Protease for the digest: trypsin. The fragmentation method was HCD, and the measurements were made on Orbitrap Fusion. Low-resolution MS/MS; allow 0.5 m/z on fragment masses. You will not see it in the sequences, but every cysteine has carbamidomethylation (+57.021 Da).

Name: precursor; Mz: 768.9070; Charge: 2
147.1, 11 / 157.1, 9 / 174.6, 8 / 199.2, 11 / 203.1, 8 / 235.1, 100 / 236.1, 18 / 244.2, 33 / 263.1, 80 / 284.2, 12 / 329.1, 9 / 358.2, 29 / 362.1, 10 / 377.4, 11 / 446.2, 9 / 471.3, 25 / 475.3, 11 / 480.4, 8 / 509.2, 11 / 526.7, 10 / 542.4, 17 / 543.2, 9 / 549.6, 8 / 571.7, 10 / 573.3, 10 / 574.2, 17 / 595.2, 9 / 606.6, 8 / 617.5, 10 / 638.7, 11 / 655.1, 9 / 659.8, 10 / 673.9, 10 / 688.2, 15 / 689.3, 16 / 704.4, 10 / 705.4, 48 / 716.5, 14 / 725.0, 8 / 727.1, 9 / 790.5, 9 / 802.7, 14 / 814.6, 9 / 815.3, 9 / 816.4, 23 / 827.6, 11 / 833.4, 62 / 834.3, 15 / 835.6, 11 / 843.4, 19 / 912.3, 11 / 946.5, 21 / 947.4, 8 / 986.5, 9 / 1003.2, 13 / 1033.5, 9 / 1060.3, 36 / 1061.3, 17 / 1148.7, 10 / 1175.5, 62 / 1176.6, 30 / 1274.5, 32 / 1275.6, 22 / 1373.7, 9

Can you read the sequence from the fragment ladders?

Precursor at m/z 768.9070 and 2+, hence neutral mass 1535.799 Da.

y ions in order from the C-terminus, measured from water plus a proton (19.018):
y1 147.1: +128.1 = K/Q
y2 244.2: +97.1 = P
y3 358.2: +114.0 = N
y4 471.3: +113.1 = L/I
y5 542.4: +71.1 = A
y6 705.4: +163.0 = Y
y7 833.4: +128.0 = K/Q
y8 946.5: +113.1 = L/I
y10 1175.5: +229.0 = a gap that fits D + N, or K/Q + T (order open)
y11 1274.5: +99.0 = V
y12 1373.7: +99.2 = V
From the end of the y ladder to the whole peptide (MH+): 163.1 = Y

b series, N-terminal residue first, counted from a proton (1.007):
b2 263.1: +262.1 = a gap that fits D + F, or D + M(+15.99), or M + M, or V + Y (order open)
b3 362.1: +99.0 = V
b(n) 704.4: +342.3 = a gap that fits R + W (order open)

Reading, N- to C-terminus: YVV<gap 229.0>L(K/Q)YALNP(K/Q) (unresolved stretches are given as masses). Leu and Ile weigh the same, so both are written L.

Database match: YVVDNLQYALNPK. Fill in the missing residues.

DN accounts for the 229.0 gap (calc. 229.070).
Peptide mass: 1535.798 Da (calculated).

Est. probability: 99%
Fragment ions: 147.1 is y1; 244.2 is y2; 358.2 is y3; 471.3 is y4; 542.4 is y5; 705.4 is y6; 833.4 is y7; 946.5 is y8; 1175.5 is y10; 1274.5 is y11; 1373.7 is y12; 263.1 is b2; 362.1 is b3; 704.4 is b6; 816.4 is y7-NH3; 573.3 is b5-H2O; 574.2 is b5-NH3; 235.1 is a2; 834.3 is y7 isotope; 947.4 is y8 isotope; 1176.6 is y10 isotope